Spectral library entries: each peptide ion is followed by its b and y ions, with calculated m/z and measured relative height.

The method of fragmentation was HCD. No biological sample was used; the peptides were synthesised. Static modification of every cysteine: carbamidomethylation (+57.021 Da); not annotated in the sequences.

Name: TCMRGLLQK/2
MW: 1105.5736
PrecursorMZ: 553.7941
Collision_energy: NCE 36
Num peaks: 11
147.11 63 y1
262.09 15 b2
275.17 9 y2
360.17 5 b6^2
503.27 5 y8^2
549.23 11 b4
606.25 4 b5
719.33 65 b6
832.42 100 b7
845.50 12 y7
960.48 42 b8

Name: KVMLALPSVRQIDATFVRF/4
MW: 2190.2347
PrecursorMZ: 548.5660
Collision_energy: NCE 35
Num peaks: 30
166.09 12 y1
228.17 2 b2
272.17 1 b5^2
284.67 7 y4^2
322.19 5 y2
328.71 1 b6^2
335.19 2 y5^2
359.21 4 b3
421.26 22 y3
472.30 10 b4
484.76 2 y8^2
512.62 15 y13^3
543.33 57 b5
568.32 32 y4
612.37 3 b11^2
626.84 4 y10^2
656.42 17 b6
669.37 14 y5
676.38 6 y11^2
719.89 31 y12^2
726.42 7 b13^2
740.41 17 y6
761.94 2 b14^2
768.42 100 y13^2
812.47 1 b15^2
824.96 1 y14^2
855.44 6 y7
860.48 1 y15^2
968.52 3 y8
1096.58 1 y9

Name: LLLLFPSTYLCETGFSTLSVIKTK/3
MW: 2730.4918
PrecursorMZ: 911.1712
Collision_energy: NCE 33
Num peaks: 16
147.11 15 y1
227.18 100 b2
248.16 8 y2
340.26 61 b3
376.26 18 y3
453.34 11 b4
489.34 9 y4
675.44 11 y6
842.45 6 y15^2
974.51 7 y17^2
1066.55 50 y19^2
1140.09 26 y20^2
1180.69 12 y11
1281.74 10 y12
1410.78 6 y13
1570.81 15 y14

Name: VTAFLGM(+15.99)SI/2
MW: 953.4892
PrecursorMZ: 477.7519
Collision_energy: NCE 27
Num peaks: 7
132.10 86 y1
201.12 88 b2
219.13 100 y2
419.23 34 b4
423.19 32 y4
536.27 22 y5
683.34 24 y6